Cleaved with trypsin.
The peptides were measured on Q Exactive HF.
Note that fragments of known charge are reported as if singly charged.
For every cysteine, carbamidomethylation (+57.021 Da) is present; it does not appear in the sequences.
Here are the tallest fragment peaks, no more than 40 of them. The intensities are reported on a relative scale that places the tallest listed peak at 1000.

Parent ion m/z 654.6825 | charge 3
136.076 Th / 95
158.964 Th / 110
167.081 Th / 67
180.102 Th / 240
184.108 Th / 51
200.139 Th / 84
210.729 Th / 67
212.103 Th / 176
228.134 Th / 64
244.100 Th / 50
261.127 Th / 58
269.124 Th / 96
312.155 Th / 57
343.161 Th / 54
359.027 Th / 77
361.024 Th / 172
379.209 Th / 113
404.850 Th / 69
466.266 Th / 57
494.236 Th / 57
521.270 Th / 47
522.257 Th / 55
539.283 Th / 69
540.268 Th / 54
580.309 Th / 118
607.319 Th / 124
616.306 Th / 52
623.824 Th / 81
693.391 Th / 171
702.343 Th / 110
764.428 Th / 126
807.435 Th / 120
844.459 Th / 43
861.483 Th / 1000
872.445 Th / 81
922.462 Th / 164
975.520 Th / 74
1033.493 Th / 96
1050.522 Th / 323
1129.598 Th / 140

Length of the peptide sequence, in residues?
Peptide length = 18 residues.

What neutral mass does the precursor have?
M = (m/z − 1.00728) × 3 = 1961.026 Da.

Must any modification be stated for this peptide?
No.

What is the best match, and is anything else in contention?
QVDITYIGPNPAINGYVK
Assignment confidence: firm, 99%

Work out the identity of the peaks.
136.076 imm. Y | 184.108 int. PN-CO | 200.139 a2 | 212.103 int. PN | 228.134 b2 | 269.124 int. GPN | 343.161 b3 | 466.266 y4 | 539.283 b5-H2O | 540.268 b5-NH3 | 580.309 y5 | 607.319 int. PNPAIN | 616.306 int. PAINGY | 693.391 y6 | 702.343 b6-H2O | 764.428 y7 | 844.459 y8-NH3 | 861.483 y8 | 872.445 b8-H2O | 975.520 y9 | 1129.598 y11

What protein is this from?
ABC uptake transporter, substrate-binding protein (NVIE_024150, A0A060HND3), residues 105 to 122.

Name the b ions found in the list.
b2 and b3.

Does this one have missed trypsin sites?
No, none.

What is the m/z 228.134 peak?
m/z 228.134 is assigned as b2, that is, the first 2 residues (QV), charge 1+.